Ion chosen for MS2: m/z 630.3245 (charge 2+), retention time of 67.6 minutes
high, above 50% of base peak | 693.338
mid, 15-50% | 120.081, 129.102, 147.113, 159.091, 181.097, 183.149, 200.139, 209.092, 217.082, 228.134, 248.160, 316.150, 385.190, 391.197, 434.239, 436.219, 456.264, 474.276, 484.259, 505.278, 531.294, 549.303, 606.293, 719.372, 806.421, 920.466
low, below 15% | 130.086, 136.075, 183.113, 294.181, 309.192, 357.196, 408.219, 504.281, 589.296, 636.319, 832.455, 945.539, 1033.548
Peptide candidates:
  EPLNIGMAWTK | 99%
Chemical formula: C57H90N14O16S
Monoisotopic mass: 1258.6380 Da
Precursor error: -2.8 ppm
Matched intensity: 54%
Cleavages seen: 9 of 10
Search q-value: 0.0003
Protein match: Beta-galactosidase (PBR_1223, D8DV23)
Species: Segatella baroniae
Order not shown by the fragments: E1-P2
What each peak is:
129.102 y1-18
130.086 y1-17
147.113 y1
159.091 Imm-W
200.139 int(LN-28)
209.092 b2-18
228.134 int(LN)
248.160 y2
434.239 y3
436.219 b4-18
505.278 y4
549.303 b5-18
636.319 y5
693.338 y6
806.421 y7
920.466 y8
1033.548 y9

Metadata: The sample under study is from Segatella baroniae B14. Sample details: strain: B14; material: cells; medium: M2-B. The protein sample was treated with trypsin for digestion. The fragmentation method was HCD, and the measurements were made on Q Exactive HF.